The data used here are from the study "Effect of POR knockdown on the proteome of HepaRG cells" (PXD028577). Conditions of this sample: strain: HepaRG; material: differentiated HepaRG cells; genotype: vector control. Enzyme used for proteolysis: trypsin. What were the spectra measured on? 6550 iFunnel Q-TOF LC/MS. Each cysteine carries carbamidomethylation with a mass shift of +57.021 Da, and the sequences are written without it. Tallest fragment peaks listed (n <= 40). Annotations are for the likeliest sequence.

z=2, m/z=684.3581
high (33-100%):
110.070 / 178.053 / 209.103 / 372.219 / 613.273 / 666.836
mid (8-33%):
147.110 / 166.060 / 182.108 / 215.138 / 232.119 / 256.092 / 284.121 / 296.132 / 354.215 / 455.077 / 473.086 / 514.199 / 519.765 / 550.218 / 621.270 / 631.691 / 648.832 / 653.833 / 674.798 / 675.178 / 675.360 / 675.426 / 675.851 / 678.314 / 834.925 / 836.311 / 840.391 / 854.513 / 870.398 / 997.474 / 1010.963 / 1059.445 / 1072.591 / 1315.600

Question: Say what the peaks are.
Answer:
m/z 110.070: imm. H
m/z 147.110: y1
m/z 209.103: b2
m/z 296.132: b3
m/z 372.219: y3
m/z 514.199: b5
m/z 613.273: b6
m/z 648.832: y12²⁺
m/z 675.360: prec-H2O²⁺
m/z 675.851: prec-NH3²⁺
m/z 854.513: y8
m/z 1072.591: y10

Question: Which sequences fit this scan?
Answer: AHSSMVGVNLPQK
How sure: 99%
Not ruled out: -

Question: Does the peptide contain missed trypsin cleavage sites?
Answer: Zero.

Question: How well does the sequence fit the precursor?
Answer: The calculated value is m/z 684.3586, and the resulting error is -0.8 ppm.